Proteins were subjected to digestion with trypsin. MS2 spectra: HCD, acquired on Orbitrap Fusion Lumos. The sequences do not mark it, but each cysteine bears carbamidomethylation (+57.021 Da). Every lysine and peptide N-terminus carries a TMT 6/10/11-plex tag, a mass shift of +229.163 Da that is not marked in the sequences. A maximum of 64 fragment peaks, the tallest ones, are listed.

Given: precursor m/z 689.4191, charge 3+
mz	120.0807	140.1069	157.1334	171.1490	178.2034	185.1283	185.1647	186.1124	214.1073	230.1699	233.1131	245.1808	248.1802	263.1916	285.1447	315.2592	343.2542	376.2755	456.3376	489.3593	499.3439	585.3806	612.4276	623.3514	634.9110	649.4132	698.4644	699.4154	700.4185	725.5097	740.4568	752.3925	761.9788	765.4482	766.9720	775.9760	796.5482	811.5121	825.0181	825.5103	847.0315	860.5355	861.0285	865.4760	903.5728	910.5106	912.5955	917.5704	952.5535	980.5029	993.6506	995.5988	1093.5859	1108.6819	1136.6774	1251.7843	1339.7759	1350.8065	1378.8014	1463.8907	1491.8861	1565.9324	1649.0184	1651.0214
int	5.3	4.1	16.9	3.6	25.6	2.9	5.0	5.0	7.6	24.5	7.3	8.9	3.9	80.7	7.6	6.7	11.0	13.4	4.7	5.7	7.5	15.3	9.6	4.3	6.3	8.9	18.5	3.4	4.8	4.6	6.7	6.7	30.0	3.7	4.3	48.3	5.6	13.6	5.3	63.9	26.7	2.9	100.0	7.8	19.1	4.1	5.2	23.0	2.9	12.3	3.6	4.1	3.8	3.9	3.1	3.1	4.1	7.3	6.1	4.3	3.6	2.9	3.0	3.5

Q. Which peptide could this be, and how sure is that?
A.
  ILELLTVTRPNAVALVD (confident)

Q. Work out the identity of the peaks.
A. AL-28 internal = 157.1334 | AL internal = 185.1283 | tag ion = 230.1699 | y2 = 233.1131 | a1 = 315.2592 | b1 = 343.2542 | b2 = 456.3376 | b3 = 585.3806 | b9^2 = 634.9110 | b4 = 698.4644 | b11^2 = 740.4568 | b12-18^2 = 766.9720 | b12^2 = 775.9760 | b13^2 = 825.5103 | b14^2 = 861.0285 | b6 = 912.5955 | b15^2 = 917.5704 | b7-18 = 993.6506 | b9-17 = 1251.7843